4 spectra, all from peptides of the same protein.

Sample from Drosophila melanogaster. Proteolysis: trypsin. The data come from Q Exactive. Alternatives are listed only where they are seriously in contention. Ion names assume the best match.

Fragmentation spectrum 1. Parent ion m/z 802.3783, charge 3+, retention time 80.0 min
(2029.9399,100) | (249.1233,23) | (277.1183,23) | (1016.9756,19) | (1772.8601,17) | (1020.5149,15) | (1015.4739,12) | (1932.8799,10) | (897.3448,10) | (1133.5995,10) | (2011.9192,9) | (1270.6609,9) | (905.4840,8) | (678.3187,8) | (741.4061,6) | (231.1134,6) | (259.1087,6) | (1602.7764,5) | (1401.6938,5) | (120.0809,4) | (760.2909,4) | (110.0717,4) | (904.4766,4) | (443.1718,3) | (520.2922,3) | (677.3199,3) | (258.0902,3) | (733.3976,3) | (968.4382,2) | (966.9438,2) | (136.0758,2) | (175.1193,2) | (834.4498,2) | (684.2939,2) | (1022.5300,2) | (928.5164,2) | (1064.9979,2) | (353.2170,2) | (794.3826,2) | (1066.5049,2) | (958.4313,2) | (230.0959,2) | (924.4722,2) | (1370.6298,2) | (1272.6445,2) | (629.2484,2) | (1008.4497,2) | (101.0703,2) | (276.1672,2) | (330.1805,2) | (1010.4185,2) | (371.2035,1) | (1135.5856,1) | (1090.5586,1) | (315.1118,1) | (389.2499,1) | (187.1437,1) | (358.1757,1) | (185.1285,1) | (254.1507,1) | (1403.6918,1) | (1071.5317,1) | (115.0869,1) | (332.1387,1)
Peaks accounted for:
y17: 2029.9399
a2: 249.1233
b2: 277.1183
y15: 1772.8601
y9: 1020.5149
y17²⁺: 1015.4739
y16: 1932.8799
y10: 1133.5995
y17-H2O: 2011.9192
y11: 1270.6609
y8: 905.4840
b2-H2O: 259.1087
y12: 1401.6938
Imm-F: 120.0809
int(PC[Carbamidomethyl]GQWM): 760.2909
Imm-H: 110.0717
int(PC[Carbamidomethyl]GQ): 443.1718
y4: 520.2922
y17³⁺: 677.3199
int(PC[Carbamidomethyl]): 258.0902
y6: 733.3976
y16²⁺: 966.9438
y1: 175.1193
y7: 834.4498
b11-H2O²⁺: 684.2939
y18²⁺: 1064.9979
y13²⁺: 794.3826
y16-NH3²⁺: 958.4313
int(PC[Carbamidomethyl]-CO): 230.0959
int(PC[Carbamidomethyl]GQW): 629.2484
Imm-Q: 101.0703
y2: 276.1672
int(PC[Carbamidomethyl]G): 315.1118
y3: 389.2499
b3-H2O: 358.1757
Proposed peptide: EFVPC[Carbamidomethyl]GQWMHIDATNVMITR
Certainty: secure, 99%
Other candidates: nothing close

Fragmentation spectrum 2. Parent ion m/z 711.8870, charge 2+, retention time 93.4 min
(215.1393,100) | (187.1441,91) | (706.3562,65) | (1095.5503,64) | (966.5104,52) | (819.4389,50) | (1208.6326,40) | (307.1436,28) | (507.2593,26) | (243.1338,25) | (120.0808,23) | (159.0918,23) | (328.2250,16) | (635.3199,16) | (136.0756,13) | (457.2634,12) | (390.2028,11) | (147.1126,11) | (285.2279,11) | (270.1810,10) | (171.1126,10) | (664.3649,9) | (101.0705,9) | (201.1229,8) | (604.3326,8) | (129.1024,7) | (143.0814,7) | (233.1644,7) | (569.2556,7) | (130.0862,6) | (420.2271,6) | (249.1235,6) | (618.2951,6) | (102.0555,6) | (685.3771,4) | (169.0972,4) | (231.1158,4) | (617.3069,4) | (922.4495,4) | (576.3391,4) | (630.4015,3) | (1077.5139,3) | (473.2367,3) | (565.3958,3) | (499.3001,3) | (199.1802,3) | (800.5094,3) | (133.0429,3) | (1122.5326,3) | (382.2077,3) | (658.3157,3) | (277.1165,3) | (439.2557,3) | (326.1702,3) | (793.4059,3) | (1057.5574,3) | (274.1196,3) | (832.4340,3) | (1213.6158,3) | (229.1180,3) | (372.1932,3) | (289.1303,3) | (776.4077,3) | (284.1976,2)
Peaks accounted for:
b2: 215.1393
a2: 187.1441
y6: 706.3562
y9: 1095.5503
y8: 966.5104
y7: 819.4389
y10: 1208.6326
y2: 307.1436
y4: 507.2593
int(IE): 243.1338
Imm-F: 120.0808
b3: 328.2250
y5: 635.3199
b4: 457.2634
int(IEF): 390.2028
y1: 147.1126
Imm-Q: 101.0705
int(SI): 201.1229
b5: 604.3326
y1-H2O: 129.1024
y1-NH3: 130.0862
y3: 420.2271
int(EF-CO): 249.1235
y5-NH3: 618.2951
Imm-E: 102.0555
y5-H2O: 617.3069
a5: 576.3391
Imm-C(cam): 133.0429
int(EF): 277.1165
b4-H2O: 439.2557
int(IC[Carbamidomethyl]): 274.1196
int(IEF-H2O): 372.1932
y2-H2O: 289.1303
Proposed peptide: TLIEFIAQSIC[Carbamidomethyl]K
Certainty: secure, 99%
Other candidates: nothing close

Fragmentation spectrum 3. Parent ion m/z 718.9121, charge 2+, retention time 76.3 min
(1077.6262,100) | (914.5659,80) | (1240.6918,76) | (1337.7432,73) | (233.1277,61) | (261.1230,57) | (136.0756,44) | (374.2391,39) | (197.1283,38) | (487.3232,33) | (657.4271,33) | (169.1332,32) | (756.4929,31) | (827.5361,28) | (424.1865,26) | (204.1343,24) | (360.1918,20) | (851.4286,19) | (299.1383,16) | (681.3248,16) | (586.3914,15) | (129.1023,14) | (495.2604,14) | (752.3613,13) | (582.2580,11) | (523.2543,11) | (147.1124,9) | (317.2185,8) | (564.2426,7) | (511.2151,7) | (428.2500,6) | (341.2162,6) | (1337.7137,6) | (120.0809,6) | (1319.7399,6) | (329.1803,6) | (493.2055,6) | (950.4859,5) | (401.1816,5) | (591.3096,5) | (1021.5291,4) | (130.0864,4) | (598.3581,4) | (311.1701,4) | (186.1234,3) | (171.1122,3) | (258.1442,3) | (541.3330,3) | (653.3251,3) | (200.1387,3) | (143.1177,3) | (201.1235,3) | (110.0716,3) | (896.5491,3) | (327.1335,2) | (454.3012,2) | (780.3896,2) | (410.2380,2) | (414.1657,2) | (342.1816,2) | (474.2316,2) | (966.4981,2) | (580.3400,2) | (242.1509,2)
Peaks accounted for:
y11: 1077.6262
y10: 914.5659
y12: 1240.6918
y13: 1337.7432
int(PY-CO): 233.1277
int(PY): 261.1230
Imm-Y: 136.0756
y4: 374.2391
b2: 197.1283
y5: 487.3232
y7: 657.4271
a2: 169.1332
y8: 756.4929
y9: 827.5361
int(PYY): 424.1865
y2: 204.1343
b3: 360.1918
b8: 851.4286
int(YY-CO): 299.1383
b6: 681.3248
y6: 586.3914
y1-H2O: 129.1023
a4: 495.2604
int(PYYSA): 582.2580
b4: 523.2543
y1: 147.1124
y3: 317.2185
int(PYYS): 511.2151
int(AVAV): 341.2162
y13-H2O: 1319.7399
int(SAVA): 329.1803
y1-NH3: 130.0864
y2-H2O: 186.1234
int(AV): 171.1122
int(SAV): 258.1442
a6: 653.3251
int(AV-CO): 143.1177
y10-H2O: 896.5491
int(YY): 327.1335
b7: 780.3896
int(YYS): 414.1657
b3-H2O: 342.1816
int(AVA): 242.1509
Proposed peptide: VPYYSAVAVIGLGK
Certainty: secure, 99%
Other candidates: nothing close

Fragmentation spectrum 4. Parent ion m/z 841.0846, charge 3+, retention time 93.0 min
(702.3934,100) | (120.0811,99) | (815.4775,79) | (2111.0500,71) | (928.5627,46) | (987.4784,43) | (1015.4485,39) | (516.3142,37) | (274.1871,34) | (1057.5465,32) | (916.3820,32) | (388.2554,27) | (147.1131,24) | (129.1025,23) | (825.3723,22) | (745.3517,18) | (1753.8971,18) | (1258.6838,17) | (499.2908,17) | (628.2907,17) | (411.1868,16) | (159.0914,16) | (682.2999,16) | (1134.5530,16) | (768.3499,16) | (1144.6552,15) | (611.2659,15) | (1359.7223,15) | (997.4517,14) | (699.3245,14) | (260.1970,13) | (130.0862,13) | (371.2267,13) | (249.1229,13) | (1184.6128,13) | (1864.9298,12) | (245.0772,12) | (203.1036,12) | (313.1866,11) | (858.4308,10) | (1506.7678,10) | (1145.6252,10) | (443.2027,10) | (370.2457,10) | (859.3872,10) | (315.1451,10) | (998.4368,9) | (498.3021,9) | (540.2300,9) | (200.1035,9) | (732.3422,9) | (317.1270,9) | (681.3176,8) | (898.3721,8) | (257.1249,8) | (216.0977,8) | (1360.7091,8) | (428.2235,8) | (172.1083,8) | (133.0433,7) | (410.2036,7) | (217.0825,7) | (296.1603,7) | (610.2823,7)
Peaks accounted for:
y5: 702.3934
Imm-F: 120.0811
y6: 815.4775
y7: 928.5627
b10: 1015.4485
y4: 516.3142
b9: 916.3820
y3: 388.2554
y1: 147.1131
y1-H2O: 129.1025
y10: 1258.6838
y4-NH3: 499.2908
b6: 628.2907
b4-NH3: 411.1868
Imm-W: 159.0914
b7-NH3: 682.2999
b6-NH3: 611.2659
y11: 1359.7223
b10-H2O: 997.4517
b7: 699.3245
y2: 260.1970
y1-NH3: 130.0862
y3-NH3: 371.2267
int(FT): 249.1229
int(DE): 245.0772
b3: 313.1866
int(WQQ): 443.2027
int(WQ): 315.1451
b10-NH3: 998.4368
y4-H2O: 498.3021
b5-NH3: 540.2300
b2: 200.1035
int(C[Carbamidomethyl]GV): 317.1270
b7-H2O: 681.3176
b9-H2O: 898.3721
int(QQ): 257.1249
int(TN): 216.0977
a2: 172.1083
Imm-C(cam): 133.0433
b4-H2O: 410.2036
int(SE): 217.0825
b3-NH3: 296.1603
b6-H2O: 610.2823
Proposed peptide: QALDEAAC[Carbamidomethyl]GVFTNSEILWQQIK
Certainty: secure, 99%
Other candidates: nothing close
Probably mixed in: KQLDEMIEFITEQNNILDKPINDLDDVR, 4+, precursor 840.43. Ions: y2 274.1871, b3 370.2457, b6 745.3517, b8 987.4784, b9 1134.5530, y15 1753.8971

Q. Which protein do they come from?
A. Cytosol aminopeptidase (S-Lap2, Q9VSM7).

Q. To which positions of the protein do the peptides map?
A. VPYYSAVAVIGLGK (113-126), QALDEAACGVFTNSEILWQQIK (424-445), EFVPCGQWMHIDATNVMITR (496-515), TLIEFIAQSICK (533-544).

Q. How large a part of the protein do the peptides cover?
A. 68 out of 552 residues (12%).